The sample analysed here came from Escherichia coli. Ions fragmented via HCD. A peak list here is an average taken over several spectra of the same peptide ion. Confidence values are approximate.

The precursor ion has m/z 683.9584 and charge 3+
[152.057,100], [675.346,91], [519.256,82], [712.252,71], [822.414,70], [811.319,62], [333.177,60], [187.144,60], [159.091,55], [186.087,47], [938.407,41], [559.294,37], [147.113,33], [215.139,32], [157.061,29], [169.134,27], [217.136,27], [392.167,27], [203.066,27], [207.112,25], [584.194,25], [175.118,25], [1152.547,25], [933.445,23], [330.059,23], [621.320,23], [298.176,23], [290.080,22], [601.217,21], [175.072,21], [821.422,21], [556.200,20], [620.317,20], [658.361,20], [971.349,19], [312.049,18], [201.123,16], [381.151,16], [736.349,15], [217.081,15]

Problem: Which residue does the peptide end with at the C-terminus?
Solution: It is lysine (K).

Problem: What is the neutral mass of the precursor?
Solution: Subtract 1.00728 from the m/z and multiply the result by 3: 2048.853 Da.

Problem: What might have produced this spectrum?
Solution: SDEDHQVC(cam)EQFGVWGEK - secure

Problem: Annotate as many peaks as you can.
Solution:
mz,ion
147.113,y1
333.177,y3
519.256,y4
675.346,y6
822.414,y7
203.066,b2
584.194,b5
712.252,b6
811.319,b7
971.349,b8
933.445,y8-NH3
175.072,a2
556.200,a5
290.080,internal C(cam)E
381.151,internal DHQ
159.091,immonium W

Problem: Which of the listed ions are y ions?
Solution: y1, y3, y4, y6 and y7.

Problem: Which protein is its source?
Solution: Peroxiredoxin Bcp (bcp, P0AE52), residues 93 to 109.

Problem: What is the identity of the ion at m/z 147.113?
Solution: m/z 147.113, ion y1, the last residue (K), charge 1+.